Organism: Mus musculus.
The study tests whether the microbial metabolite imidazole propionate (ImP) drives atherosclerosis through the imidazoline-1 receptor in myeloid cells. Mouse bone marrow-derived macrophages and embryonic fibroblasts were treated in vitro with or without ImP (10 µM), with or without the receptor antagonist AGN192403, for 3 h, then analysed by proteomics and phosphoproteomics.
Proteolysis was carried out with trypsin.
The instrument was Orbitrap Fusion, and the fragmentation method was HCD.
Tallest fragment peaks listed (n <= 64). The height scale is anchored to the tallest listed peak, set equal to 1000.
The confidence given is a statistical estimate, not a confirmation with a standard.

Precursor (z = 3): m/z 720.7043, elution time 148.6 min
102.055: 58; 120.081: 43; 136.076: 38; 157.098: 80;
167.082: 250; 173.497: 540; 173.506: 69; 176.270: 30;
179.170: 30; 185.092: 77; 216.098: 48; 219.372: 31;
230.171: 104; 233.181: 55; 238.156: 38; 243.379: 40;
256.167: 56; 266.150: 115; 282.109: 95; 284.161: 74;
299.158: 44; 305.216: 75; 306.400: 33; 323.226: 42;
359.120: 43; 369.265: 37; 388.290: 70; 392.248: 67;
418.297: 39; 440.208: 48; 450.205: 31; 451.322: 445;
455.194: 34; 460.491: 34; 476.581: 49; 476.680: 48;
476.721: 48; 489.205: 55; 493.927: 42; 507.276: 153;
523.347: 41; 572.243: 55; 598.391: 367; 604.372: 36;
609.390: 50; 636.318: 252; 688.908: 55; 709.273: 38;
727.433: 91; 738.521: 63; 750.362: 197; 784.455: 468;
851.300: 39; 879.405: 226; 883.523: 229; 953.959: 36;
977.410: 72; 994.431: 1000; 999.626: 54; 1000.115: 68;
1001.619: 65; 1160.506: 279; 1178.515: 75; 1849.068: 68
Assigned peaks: y1 451.322, y2 598.391, y3 727.433, y4 784.455, y5 883.523, b1 392.248, b2 507.276, b3 636.318, b4 750.362, b5 879.405, b6 994.431, b8 1178.515, b6-NH3 977.410, b8-H2O 1160.506, internal-VG 157.098, internal-PS-H2O 167.082, internal-PS 185.092, internal-VVG 256.167, internal-PSV-H2O 266.150, internal-PSV 284.161, internal-DEN 359.120, imm. E 102.055, imm. F 120.081, cleaved tag 305.216
Possible peptides:
1. [TMTpro]-SDENEDPSVVGEFK[TMTpro] (confidence 99%)
Modifications: a TMTpro tag on the N-terminus and a TMTpro tag on K14
Calculated mass: 2159.0879 Da
Precursor error: +1.4 ppm
Backbone bonds with an ion: 12 of 13
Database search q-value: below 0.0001
From protein: Myoferlin (Myof, Q69ZN7)
Measured neutral mass: 2159.091 Da
Stretches of unproven order: P7-S8